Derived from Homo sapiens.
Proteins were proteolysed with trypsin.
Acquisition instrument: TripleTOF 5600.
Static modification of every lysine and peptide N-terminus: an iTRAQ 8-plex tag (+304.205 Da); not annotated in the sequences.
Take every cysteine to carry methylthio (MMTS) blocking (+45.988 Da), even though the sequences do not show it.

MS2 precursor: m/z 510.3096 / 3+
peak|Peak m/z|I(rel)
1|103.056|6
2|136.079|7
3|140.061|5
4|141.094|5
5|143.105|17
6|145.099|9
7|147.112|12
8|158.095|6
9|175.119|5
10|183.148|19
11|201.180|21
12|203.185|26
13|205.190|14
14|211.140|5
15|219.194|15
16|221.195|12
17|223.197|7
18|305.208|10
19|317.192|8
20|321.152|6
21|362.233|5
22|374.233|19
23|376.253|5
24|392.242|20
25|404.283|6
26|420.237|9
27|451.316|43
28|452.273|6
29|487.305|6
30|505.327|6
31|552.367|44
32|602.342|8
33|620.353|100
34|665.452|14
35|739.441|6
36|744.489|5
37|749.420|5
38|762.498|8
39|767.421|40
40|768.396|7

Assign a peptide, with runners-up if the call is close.
1. SIDFPLTK | very strong

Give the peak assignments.
620.353 is b3; 552.367 is y2; 451.316 is y1; 767.421 is b4; 392.242 is b1; 665.452 is y3; 602.342 is b3-H2O; 762.498 is y4; 505.327 is b2; 744.489 is y4-H2O

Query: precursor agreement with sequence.
The theoretical value, m/z 510.3113, yields a relative error of -3.4 ppm.

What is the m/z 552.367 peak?
m/z 552.367 corresponds to y2, i.e. the last 2 residues (TK), charge 1+.

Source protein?
CAAX prenyl protease 1 homolog (ZMPSTE24, O75844), residues 244 to 251.

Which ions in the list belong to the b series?
b1, b2, b3 and b4.